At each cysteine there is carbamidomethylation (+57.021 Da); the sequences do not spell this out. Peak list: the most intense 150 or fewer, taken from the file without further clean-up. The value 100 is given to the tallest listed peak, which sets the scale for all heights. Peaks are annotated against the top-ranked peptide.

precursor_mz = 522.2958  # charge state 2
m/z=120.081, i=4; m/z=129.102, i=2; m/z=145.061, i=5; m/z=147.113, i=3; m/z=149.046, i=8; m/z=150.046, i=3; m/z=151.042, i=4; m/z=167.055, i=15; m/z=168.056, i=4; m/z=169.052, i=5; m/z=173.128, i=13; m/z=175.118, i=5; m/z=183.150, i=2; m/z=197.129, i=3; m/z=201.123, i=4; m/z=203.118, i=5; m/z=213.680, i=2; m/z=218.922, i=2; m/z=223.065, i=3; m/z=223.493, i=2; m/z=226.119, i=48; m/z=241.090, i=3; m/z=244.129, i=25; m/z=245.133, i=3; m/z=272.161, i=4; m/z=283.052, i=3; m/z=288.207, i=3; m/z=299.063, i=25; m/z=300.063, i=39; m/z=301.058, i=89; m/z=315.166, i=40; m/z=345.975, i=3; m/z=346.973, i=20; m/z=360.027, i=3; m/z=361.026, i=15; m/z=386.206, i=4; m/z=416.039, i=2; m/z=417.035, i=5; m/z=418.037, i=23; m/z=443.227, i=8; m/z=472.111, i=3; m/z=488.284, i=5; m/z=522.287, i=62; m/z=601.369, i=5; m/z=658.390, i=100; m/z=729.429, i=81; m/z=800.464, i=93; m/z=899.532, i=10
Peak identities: 175.118 -> y1 | 288.207 -> y2 | 488.284 -> y4 | 601.369 -> y5 | 658.390 -> y6 | 729.429 -> y7 | 800.464 -> y8 | 899.532 -> y9 | 145.061 -> b1 | 244.129 -> b2 | 315.166 -> b3 | 386.206 -> b4 | 443.227 -> b5 | 226.119 -> b2-H2O | 245.133 -> b2 M+1
Sequence: [Carbamyl]-TVAAGLEALR - 0.90
PTMs: carbamylation on the N-terminus
Calculated mass: 1042.5771 Da
Mass error: -0.1 ppm
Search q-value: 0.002
Measured neutral mass: 1042.577 Da

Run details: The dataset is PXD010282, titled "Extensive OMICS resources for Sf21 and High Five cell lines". Species listed for the study: Spodoptera frugiperda and Trichoplusia ni. Sample conditions: strain: High Five; material: cells; extract: tryptic peptides, high pH reversed-phase prefractionated; method: MaxQuant Andromeda peak list, HCD FTMS. Proteolytic enzyme: trypsin. Fragments with a clear isotope pattern were recalculated as singly charged ions.